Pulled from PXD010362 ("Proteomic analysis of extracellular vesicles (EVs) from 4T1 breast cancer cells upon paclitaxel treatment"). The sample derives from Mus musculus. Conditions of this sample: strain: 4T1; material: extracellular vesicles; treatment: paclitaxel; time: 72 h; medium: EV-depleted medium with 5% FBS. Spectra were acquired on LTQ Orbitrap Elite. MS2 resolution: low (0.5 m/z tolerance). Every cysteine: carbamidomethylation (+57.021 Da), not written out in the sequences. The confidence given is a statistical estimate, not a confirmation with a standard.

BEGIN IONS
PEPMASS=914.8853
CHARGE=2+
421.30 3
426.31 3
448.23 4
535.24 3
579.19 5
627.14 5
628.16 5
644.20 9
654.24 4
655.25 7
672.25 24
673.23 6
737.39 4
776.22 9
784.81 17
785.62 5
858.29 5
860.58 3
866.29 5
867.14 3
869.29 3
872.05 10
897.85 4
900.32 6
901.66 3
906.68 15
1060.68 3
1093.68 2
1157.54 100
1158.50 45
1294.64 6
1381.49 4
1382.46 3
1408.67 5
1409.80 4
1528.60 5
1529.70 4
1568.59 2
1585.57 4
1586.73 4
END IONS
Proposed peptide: PYCNHPCYSAMFGPK
Confidence: confident
Mods: only the fixed ones; Theoretical neutral mass: 1827.7531 Da; Precursor error: +1.6 ppm; Explained intensity: 83%; Backbone bonds with an ion: 10 of 14; Precursor neutral mass: 1827.756 Da
Peak annotations: y4 (448.23), y7 +SAM (737.39), y8 +Y (900.32), y10 +PC (1157.54), y11 +H (1294.64), y12 +N (1408.67), y13++ +C (784.81), y14++ +Y (866.29), b3 +PYC (421.30), b4 +N (535.24), b5 +H (672.25), b11 (1381.49), b12 +F (1528.60), b13 +G (1585.57), b5-H2O (654.24), b5-NH3 (655.25), a5 (644.20), y13-H2O++ or y13-NH3++ (776.22), parent-NH3++ (906.68), b5 isotope (673.23), y10 isotope (1158.50), b11 isotope (1382.46), y12 isotope (1409.80), b12 isotope (1529.70), b13 isotope (1586.73)